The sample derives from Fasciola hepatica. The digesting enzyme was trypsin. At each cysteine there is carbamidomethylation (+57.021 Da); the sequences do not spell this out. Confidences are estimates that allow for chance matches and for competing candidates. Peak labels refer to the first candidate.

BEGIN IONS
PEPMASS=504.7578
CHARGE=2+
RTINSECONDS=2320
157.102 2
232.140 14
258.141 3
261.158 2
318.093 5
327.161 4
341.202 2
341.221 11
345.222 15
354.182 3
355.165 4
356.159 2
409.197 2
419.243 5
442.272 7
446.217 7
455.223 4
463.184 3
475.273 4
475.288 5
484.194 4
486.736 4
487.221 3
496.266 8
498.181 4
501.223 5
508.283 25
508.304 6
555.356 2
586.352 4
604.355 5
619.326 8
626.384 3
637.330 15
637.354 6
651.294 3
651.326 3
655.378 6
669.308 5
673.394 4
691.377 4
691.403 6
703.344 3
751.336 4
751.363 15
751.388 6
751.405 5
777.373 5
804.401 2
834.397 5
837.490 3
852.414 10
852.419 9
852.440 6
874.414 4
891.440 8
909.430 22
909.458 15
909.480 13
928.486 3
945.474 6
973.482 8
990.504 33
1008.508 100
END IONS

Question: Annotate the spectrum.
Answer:
  232.140 y(2)
  258.141 b(3)
  345.222 y(3)
  354.182 b(4)-H2O
  355.165 b(4)-NH3
  446.217 y(8)-H2O^2
  455.223 y(8)^2
  484.194 b(5)-NH3
  501.223 b(5)
  508.283 y(4)
  619.326 y(5)-H2O
  637.330 y(5)
  751.363 y(6)
  777.373 b(7)
  834.397 b(8)
  852.419 y(7)
  891.440 y(8)-H2O
  909.430 y(8)
  1008.508 p

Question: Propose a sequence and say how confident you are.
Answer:
  VGTNEYLGR, probability 0.99

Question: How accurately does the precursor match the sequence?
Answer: With a calculated m/z of 504.7591, the error comes to -2.5 ppm.

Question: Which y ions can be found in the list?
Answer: y2, y3, y4, y5, y6, y7 and y8.

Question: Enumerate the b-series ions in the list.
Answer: b3, b5, b7 and b8.

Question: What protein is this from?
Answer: Myoferlin (D915_000973, A0A4E0RXP6), residues 713 to 721.